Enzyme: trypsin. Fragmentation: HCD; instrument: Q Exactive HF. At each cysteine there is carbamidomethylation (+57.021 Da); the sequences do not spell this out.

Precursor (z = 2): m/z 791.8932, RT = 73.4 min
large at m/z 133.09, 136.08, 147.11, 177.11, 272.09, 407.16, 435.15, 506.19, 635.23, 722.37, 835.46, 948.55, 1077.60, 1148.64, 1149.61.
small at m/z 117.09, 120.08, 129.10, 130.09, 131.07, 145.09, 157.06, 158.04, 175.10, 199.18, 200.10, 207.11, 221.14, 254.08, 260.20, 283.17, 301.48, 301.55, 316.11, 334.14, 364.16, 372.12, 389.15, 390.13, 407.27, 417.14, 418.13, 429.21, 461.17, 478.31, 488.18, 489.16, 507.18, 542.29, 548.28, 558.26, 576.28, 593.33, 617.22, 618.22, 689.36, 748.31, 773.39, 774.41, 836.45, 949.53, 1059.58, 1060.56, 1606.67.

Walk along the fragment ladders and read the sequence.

The 2+ precursor ion, m/z 791.8932, has neutral mass 1581.772 Da.

y series | from C-terminus | start H2O + H+ (19.018):
y1 147.11: +128.09 = K
y2 260.20: +113.09 = L/I
y3 407.27: +147.07 = F
y4 478.31: +71.04 = A
y5 593.33: +115.02 = D
y6 722.37: +129.04 = E
y7 835.46: +113.09 = L/I
y8 948.55: +113.09 = L/I
y9 1077.60: +129.05 = E
y10 1148.64: +71.04 = A
Mass difference, last y ion to MH+: 434.14 = an unresolved gap

Reading the b ions from the N-terminus, with a proton (1.007) as the start:
b1 158.04: +157.03 = E with the terminal +27.99
b2 272.09: +114.05 = N
b3 435.15: +163.06 = Y
b4 506.19: +71.04 = A
b5 635.23: +129.04 = E
b6 748.31: +113.08 = L/I

Record: peptide [+27.9949]-ENYAELLEDAFLK, matched; mass 1581.756 Da, calculated. Note that the steps do not separate L from I.

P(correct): 90%
Ion assignments: 136.08 is imm(Y), 435.15 is b3, 272.09 is b2, 506.19 is b4, 407.16 is a3, 835.46 is y7, 948.55 is y8, 1148.64 is y10, 1077.60 is y9, 722.37 is y6, 635.23 is b5, 147.11 is y1, 478.31 is y4, 120.08 is imm(F), 593.33 is y5, 407.27 is y3, 260.20 is y2, 254.08 is b2-18, 130.09 is y1-17, 158.04 is b1, 129.10 is y1-18, 489.16 is b4-17, 748.31 is b6, 617.22 is b5-18, 1059.58 is y9-18, 417.14 is b3-18, 618.22 is b5-17, 488.18 is b4-18, 1060.56 is y9-17, 418.13 is b3-17